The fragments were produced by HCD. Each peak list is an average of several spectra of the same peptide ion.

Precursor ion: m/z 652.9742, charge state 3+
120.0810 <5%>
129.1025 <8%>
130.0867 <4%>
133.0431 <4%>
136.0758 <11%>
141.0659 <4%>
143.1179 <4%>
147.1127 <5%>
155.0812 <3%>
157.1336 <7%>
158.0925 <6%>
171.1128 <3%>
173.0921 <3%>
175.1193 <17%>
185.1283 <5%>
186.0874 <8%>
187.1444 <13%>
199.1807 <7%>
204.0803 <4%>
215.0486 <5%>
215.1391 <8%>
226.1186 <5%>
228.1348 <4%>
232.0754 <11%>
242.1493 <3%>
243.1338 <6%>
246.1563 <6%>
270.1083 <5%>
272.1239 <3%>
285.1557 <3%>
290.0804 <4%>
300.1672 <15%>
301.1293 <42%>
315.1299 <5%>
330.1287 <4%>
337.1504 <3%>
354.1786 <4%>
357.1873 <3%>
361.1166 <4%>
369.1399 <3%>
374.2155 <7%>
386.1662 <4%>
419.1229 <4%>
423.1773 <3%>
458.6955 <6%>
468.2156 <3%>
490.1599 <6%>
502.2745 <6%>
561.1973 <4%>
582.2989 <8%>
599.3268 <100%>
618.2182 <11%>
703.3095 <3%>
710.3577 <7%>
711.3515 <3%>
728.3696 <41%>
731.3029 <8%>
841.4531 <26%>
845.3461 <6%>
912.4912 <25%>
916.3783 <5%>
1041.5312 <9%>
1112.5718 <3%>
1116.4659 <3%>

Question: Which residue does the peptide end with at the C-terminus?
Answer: Arginine, R.

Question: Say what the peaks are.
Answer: y5+ (599.3268); y6+ (728.3696); y7+ (841.4531); y8+ (912.4912); y1+ (175.1193); y5++ (300.1672); b2+ (232.0754); b6+ (618.2182); y9+ (1041.5312); b7+ (731.3029); internal IE-CO (215.1391); internal NA (186.0874); y5-NH3+ (582.2989); y3+ (374.2155); internal AI-CO (157.1336); y6-H2O+ (710.3577); b8+ (845.3461); b4+ (490.1599); y2+ (246.1563); internal IE (243.1338); y4+ (502.2745); y1-NH3+ (158.0925); internal NAE (315.1299); internal PQ (226.1186); b9+ (916.3783); internal AI (185.1283); internal C[+57.0215]EE (419.1229); b3+ (361.1166); C(cam) immonium (133.0431); internal EEA (330.1287); internal GI-CO (143.1179); b5+ (561.1973); internal NAEA (386.1662); internal PQQ (354.1786); internal C[+57.0215]E (290.0804); internal IN (228.1348); a2+ (204.0803); y10+ (1112.5718); internal AEA (272.1239); a7+ (703.3095); internal GIN (285.1557); y6-H2O+ iso1 (711.3515); y3-NH3+ (357.1873); internal AGI (242.1493); internal GI (171.1128); b11+ (1116.4659)

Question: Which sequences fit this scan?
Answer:
1. AC[+57.0215]EEAGINAEAIEPQQAR	0.99

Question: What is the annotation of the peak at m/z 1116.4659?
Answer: The peak at m/z 1116.4659 is the ion b11+, which here means the first 11 residues (ACEEAGINAEA), charge 1+.

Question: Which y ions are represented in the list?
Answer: y1, y2, y3, y4, y5, y6, y7, y8, y9 and y10.

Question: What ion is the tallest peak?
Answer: The ion observed at m/z 599.3268 is y5+. It represents the last 5 residues (PQQAR), charge 1+.

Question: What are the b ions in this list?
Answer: b2, b3, b4, b5, b6, b7, b8, b9 and b11.